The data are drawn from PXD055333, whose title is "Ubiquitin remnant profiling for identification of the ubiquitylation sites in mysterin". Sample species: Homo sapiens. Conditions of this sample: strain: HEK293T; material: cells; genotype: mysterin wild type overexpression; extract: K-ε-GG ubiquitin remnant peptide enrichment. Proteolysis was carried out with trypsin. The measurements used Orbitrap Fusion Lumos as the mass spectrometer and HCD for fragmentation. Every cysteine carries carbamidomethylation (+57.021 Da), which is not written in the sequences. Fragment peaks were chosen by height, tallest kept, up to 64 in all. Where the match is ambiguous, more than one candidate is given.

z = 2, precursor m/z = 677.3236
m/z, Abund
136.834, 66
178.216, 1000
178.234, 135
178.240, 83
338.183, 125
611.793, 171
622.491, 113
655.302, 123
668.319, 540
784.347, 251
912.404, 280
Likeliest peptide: QAK(+114.04)QESTEYR
Assignment confidence: good, 90%
Mods: a diglycine remnant of ubiquitin on K3; Mass error: +0.4 ppm; Matched intensity: 46%; Cleavages seen: 4 of 9; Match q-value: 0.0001; Precursor neutral mass: 1352.633 Da; Residues the ladder does not order: Q1-K3, S6-E8, Y9-R10
Peak assignments: 338.183 -> y2, 655.302 -> y5, 668.319 -> prec-H2O++, 784.347 -> y6, 912.404 -> y7